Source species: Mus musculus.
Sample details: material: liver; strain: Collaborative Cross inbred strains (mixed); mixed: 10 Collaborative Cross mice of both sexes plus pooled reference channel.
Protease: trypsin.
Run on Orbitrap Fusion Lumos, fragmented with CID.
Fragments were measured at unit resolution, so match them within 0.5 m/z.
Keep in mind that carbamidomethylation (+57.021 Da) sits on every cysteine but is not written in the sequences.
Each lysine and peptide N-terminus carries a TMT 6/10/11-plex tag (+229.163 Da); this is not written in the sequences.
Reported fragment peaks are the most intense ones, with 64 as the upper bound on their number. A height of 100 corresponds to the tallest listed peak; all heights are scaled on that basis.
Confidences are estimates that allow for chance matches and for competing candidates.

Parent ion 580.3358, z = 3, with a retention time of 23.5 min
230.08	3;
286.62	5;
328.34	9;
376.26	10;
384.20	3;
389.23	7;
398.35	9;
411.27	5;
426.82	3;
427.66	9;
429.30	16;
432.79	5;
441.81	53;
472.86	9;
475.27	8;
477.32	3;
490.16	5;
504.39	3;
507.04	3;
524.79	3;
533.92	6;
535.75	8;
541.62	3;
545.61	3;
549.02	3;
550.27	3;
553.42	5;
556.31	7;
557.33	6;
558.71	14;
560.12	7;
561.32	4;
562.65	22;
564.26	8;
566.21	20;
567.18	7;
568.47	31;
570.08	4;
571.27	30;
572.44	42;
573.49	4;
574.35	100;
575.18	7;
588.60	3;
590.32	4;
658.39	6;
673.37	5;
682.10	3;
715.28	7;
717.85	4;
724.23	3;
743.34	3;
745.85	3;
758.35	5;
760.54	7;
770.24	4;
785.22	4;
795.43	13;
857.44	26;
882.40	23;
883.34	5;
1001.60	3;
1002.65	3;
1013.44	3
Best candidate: LMPSHSPSTPVK, 99%
Molecular formula: C72[13C]8H133N17[15N]2O21S; Calculated mass: 1737.9853 Da; Precursor mass error: +0.1 ppm; Matched intensity: 57%; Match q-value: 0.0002
Fragment matches:
376.26: y1
398.35: b5^2+
429.30: y6^2+
441.81: b6^2+
472.86: y7^2+
475.27: y2
533.92: b8^2+
571.27: b3
572.44: y3
573.49: y3 iso1
574.35: precursor-18^3+
658.39: b4
673.37: y4
760.54: y5
795.43: b5
857.44: y6
882.40: b6
883.34: b6 iso1